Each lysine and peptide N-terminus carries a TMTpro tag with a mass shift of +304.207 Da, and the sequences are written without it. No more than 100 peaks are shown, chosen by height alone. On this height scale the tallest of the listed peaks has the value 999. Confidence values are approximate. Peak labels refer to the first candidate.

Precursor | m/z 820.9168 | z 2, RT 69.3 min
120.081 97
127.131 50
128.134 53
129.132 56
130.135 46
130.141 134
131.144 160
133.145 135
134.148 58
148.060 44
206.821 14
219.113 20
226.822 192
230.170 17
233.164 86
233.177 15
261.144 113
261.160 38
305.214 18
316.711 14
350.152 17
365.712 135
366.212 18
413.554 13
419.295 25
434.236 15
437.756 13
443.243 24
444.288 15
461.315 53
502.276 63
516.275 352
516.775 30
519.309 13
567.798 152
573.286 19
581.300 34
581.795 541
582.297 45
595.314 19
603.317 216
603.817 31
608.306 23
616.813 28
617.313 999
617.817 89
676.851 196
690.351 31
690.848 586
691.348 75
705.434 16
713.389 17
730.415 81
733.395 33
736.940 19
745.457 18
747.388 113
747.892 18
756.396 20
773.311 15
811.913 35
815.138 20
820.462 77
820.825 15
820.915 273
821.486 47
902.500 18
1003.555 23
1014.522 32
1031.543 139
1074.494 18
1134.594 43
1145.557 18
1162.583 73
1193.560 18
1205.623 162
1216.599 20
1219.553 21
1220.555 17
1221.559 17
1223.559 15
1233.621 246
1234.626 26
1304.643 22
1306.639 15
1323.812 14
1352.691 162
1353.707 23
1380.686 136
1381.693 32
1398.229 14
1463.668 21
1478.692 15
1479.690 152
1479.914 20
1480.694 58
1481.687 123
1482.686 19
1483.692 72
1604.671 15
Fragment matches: immonium F at 120.08, reporter ion at 127.13, reporter ion at 128.13, reporter ion at 129.13, reporter ion at 130.14, reporter ion at 130.14, reporter ion at 131.14, reporter ion at 133.15, reporter ion at 134.15, y1 at 148.06, internal AF at 219.11, internal FL-CO at 233.16, y2 at 261.14, internal FL at 261.16, intact tag at 305.21, internal MAF at 350.15, b6-NH3++ at 443.24, b1 at 461.32, b7++ at 516.28, b7++ isotope at 516.78, b8-NH3++ at 573.29, b8++ at 581.80, b8++ isotope at 582.30, b9-H2O++ at 608.31, b9++ at 617.31, b9++ isotope at 617.82, b10++ at 690.85, b10++ isotope at 691.35, b4-NH3 at 713.39, b4 at 730.42, b11++ at 747.39, b11++ isotope at 747.89, p-H2O++ at 811.91, p++ at 820.92, b6 at 902.50, b7-NH3 at 1014.52, b7 at 1031.54, a8 at 1134.59, b8-NH3 at 1145.56, b8 at 1162.58, a9 at 1205.62, b9-NH3 at 1216.60, b9 at 1233.62, b9 isotope at 1234.63, a10 at 1352.69, b10 at 1380.69, b10 isotope at 1381.69
Candidate sequences:
  RPGDTAEMAFLE, 0.99
PTMs: only the fixed ones
Chemical formula: C65[13C]7H114N16[15N]2O23S
Precursor error: -0.6 ppm
Share of listed intensity explained: 71%
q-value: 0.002
Species: Bdellovibrio bacteriovorus
Specificity: one end was not made by the enzyme
Order not shown by the fragments: P2-D4, T5-A6

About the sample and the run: The digesting enzyme was trypsin. For these measurements the instrument was Orbitrap Fusion Lumos.